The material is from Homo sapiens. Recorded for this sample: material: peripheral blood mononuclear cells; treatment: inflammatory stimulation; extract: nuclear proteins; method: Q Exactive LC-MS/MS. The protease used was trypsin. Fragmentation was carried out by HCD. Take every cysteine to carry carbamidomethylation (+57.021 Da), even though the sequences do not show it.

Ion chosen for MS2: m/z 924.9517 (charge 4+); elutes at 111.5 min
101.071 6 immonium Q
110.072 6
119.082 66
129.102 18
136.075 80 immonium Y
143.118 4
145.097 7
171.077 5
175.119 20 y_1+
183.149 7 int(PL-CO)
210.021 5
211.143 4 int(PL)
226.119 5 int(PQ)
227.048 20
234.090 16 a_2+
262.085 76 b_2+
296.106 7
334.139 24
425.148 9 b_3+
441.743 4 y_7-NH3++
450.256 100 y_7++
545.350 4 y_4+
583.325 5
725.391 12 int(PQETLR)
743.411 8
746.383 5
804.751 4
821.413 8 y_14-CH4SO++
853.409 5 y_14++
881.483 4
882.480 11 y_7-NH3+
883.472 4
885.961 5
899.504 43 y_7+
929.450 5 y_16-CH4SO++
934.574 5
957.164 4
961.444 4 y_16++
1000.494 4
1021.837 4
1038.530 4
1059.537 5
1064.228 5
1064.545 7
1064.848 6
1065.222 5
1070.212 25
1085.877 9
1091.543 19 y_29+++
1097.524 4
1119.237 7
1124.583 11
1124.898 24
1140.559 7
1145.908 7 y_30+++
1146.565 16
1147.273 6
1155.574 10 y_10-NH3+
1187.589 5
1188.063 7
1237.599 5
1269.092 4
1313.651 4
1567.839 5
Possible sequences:
* TCYPLESRPSLSLGTITDEEM[Oxidation]KTGDPQETLRR	0.60